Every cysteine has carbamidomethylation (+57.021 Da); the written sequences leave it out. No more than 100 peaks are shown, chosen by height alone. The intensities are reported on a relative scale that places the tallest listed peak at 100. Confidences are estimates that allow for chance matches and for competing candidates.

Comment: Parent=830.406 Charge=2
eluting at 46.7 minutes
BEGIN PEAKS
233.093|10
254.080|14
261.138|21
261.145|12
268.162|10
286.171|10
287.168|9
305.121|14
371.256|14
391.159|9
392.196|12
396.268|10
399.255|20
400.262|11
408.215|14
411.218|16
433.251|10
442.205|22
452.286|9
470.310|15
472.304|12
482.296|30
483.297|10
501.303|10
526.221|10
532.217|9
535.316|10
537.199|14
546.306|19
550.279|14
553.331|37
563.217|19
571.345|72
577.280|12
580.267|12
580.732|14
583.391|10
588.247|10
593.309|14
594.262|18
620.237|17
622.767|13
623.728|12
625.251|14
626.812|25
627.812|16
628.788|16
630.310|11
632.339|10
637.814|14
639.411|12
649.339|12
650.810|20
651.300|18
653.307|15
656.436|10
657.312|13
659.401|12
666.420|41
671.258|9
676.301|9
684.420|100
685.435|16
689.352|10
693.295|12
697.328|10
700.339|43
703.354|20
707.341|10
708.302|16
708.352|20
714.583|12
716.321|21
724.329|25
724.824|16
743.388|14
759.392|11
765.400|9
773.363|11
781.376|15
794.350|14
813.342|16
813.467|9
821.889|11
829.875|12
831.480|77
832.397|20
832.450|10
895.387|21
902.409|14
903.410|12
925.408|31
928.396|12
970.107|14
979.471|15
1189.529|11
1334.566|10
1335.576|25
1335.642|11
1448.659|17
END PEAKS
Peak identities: 700.339 -> b12^2; 626.812 -> b11^2; 724.329 -> y12^2; 724.824 -> y12^2+i; 902.409 -> y7; 408.215 -> y3; 903.410 -> y7+i; 261.145 -> y2; 821.889 -> p-NH3^2; 1334.566 -> y11
Top hit: VILSDTEEHIDFLE
Assignment confidence: uncertain, 40%
Not ruled out: other [uncertain, 60%]

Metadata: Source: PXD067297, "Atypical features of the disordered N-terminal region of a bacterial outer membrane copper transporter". Derived from Caulobacter vibrioides NA1000. Periplasmic/OM extraction with Zwittergent, FASP digestion with trypsin or trypsin/Glu-C, nanoElute C18 column, timsTOF Pro PASEF, Mascot search. Recorded for this sample: strain: NA1000; medium: PYE. Proteolysis was carried out with trypsin. Data acquired on timsTOF Pro.